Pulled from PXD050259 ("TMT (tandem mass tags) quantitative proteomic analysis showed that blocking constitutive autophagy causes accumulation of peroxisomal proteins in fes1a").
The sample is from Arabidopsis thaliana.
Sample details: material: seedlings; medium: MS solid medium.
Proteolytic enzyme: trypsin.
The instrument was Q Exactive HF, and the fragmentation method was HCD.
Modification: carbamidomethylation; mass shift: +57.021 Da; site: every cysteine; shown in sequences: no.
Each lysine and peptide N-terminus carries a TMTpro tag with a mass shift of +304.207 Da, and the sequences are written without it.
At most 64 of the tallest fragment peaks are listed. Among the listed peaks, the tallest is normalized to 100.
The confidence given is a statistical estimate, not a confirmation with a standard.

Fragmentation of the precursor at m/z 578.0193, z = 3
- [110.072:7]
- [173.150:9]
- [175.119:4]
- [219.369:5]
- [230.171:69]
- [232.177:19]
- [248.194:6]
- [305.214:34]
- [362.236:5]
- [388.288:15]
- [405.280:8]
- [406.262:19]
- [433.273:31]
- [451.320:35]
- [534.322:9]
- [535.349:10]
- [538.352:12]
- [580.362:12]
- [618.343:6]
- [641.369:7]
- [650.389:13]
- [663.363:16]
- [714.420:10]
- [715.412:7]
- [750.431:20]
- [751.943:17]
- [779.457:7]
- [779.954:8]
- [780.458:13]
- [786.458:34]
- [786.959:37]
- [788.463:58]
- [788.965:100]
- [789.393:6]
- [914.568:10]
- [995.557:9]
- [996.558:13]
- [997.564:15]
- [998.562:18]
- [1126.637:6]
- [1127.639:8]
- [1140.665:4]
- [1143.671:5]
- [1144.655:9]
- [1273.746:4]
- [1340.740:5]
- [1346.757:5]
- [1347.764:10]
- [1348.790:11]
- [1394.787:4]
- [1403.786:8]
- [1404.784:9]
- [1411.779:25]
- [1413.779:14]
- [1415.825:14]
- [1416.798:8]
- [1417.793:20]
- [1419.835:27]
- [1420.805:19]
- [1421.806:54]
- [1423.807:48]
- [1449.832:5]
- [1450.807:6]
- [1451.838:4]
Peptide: QTEGKEK (prob. 90%)
Modifications: only the fixed ones; Calculated monoisotopic mass: 1731.0348 Da; Precursor error: +0.7 ppm; Explained intensity: 16%; Bonds covered: 5 of 6
Peak assignments:
451.320,y1
580.362,y2
535.349,y4++
650.389,y6++
433.273,b1
534.322,b2
663.363,b3
641.369,b6++
405.280,a1
305.214,intact tag